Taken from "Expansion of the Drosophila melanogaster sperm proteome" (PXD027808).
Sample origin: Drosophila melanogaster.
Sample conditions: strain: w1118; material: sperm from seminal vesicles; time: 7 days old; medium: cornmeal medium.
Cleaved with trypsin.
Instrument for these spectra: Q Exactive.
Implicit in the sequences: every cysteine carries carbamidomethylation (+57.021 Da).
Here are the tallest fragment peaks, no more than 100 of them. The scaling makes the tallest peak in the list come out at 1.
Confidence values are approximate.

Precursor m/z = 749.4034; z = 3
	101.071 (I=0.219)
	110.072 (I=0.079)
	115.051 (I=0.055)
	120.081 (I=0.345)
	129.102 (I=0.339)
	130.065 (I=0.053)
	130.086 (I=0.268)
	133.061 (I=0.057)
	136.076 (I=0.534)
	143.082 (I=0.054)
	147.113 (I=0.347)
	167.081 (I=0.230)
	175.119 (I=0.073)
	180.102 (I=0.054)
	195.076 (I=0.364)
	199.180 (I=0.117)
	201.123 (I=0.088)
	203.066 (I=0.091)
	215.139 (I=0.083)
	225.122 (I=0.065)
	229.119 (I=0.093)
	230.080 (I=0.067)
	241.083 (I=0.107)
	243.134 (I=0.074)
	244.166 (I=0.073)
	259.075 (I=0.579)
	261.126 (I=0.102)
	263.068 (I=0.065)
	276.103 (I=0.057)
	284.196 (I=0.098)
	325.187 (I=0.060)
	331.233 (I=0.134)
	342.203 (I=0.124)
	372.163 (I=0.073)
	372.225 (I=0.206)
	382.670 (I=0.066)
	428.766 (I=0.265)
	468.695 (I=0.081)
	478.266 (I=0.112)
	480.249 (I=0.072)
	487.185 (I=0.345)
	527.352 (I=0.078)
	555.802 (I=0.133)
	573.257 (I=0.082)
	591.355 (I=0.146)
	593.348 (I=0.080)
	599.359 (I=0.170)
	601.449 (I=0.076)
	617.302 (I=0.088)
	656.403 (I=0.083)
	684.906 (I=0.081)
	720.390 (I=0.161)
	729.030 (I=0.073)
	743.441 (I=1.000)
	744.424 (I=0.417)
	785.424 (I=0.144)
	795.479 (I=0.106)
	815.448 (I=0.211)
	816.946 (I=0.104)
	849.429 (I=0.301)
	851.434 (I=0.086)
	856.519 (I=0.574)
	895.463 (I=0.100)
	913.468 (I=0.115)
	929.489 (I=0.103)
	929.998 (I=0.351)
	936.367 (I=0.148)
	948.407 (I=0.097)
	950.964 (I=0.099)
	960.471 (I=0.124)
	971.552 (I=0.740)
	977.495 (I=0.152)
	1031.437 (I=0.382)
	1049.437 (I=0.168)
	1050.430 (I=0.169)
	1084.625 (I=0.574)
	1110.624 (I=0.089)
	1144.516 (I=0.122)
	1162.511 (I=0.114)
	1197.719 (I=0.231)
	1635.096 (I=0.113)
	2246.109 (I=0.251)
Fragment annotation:
m/z 147.113: y1 +K
m/z 743.441: y6
m/z 372.225: y6²⁺
m/z 856.519: y7 +L
m/z 428.766: y7²⁺
m/z 971.552: y8 +D
m/z 1084.625: y9 +L
m/z 1197.719: y10 +L
m/z 599.359: y10²⁺
m/z 815.448: y14²⁺
m/z 929.489: y16²⁺ +DI
m/z 276.103: b2 +QM(+15.99)
m/z 617.302: b5 +LDI
m/z 936.367: b8 +M(+15.99)DG
m/z 129.102: y1-H2O
m/z 130.086: y1-NH3
m/z 180.102: y3-H2O²⁺
m/z 259.075: b2-NH3
m/z 325.187: b3-CH4SO
m/z 372.163: b3-NH3
m/z 487.185: b4-NH3
m/z 1031.437: b9-H2O
m/z 1144.516: b10-H2O
m/z 977.495: b17-NH3²⁺
m/z 101.071: a1
m/z 201.123: internal LD-CO
m/z 229.119: internal LD
m/z 261.126: internal M(+15.99)L
m/z 263.068: internal M(+15.99)D
m/z 284.196: internal GLL
m/z 342.203: internal LDI
Match: QM(+15.99)LDIM(+15.99)DGLLLDLPLRTEK
How sure: 0.90
PTMs: oxidation on M2 and oxidation on M6; Theoretical neutral mass: 2245.1698 Da; Mass error: +8.3 ppm; Matched intensity: 53%; Backbone bonds with an ion: 10 of 18; Protein: Male fertility factor kl3 (kl-3, A8Y5B7); Location: 2428-2446; Neutral mass: 2245.188 Da; Residues the ladder does not order: Q1-M2, D4-I5, M6-G8, P14-E18